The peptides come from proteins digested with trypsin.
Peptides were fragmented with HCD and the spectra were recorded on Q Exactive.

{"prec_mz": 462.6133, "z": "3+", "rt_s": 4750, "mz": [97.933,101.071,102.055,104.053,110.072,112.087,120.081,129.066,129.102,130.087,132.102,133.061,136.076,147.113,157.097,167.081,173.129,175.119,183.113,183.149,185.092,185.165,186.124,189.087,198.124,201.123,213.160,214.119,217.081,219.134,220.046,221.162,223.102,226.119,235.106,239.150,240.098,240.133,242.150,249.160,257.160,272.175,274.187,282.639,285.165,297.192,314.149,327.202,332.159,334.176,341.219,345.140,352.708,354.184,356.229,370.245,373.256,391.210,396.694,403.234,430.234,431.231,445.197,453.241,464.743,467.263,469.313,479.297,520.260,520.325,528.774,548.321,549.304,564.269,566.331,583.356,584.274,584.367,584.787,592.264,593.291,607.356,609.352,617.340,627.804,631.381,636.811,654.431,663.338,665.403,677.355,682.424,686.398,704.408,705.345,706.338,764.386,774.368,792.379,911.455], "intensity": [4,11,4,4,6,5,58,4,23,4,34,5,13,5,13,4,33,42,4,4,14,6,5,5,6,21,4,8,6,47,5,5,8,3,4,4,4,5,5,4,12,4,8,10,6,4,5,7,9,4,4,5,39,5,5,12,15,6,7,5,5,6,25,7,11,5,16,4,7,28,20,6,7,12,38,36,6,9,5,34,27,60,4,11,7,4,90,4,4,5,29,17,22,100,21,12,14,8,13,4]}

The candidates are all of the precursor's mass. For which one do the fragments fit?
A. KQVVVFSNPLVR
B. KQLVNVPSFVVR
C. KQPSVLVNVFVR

Chosen: B (KQLVNVPSFVVR). Matches among the b and y ions: 4 for A, 12 for B and 5 for C.

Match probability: 0.99
Assignments:
immonium Q: 101.071
immonium R-17: 112.087
b(2)-18^2+: 120.081
y(1): 175.119
b(2)-18: 239.150
b(2)-17: 240.133
b(2): 257.160
y(2): 274.187
PSF-18 internal: 314.149
LVN internal: 327.202
PSF internal: 332.159
SFV internal: 334.176
QLV internal: 341.219
y(6)^2+: 352.708
y(3)-17: 356.229
b(3): 370.245
y(3): 373.256
VPSF internal: 431.231
b(4): 469.313
y(4): 520.325
b(5)-17: 566.331
b(5): 583.356
y(5): 607.356
a(6): 654.431
b(6)-17: 665.403
b(6): 682.424
y(6)-18: 686.398
y(6): 704.408